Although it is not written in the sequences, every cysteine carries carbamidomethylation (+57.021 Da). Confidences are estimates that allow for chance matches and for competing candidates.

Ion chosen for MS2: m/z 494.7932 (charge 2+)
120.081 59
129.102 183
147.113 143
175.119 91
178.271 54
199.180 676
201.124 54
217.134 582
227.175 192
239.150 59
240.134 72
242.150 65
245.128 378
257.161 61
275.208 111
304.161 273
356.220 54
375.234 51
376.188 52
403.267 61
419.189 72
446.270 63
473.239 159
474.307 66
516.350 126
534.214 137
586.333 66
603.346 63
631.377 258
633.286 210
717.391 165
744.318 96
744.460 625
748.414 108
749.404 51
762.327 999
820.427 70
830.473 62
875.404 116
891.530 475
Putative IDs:
  PFLDIQKK (firm)
Chemical formula: C47H77N11O12 | Error: -3.5 ppm | Intensity explained: 47% | Residues the ladder does not order: none
Assigned peaks: {"y6": 744.460, "a2": 217.134, "y7": 891.530, "b2": 245.128, "y5": 631.377, "y1-18": 129.102, "b4": 473.239, "y1": 147.113, "y4": 516.350, "y2": 275.208, "int. IQ": 242.150, "y7^2": 446.270, "y3": 403.267, "int. QK": 257.161, "imm F": 120.081, "int. FLD": 376.188}

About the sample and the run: The sample originates from Mus musculus. Sample details: material: kidney; time: adult; extract: 80S ribosome (monosome) proteins. The sample was digested using trypsin. Precursors were fragmented using HCD; instrument: Orbitrap Fusion Lumos.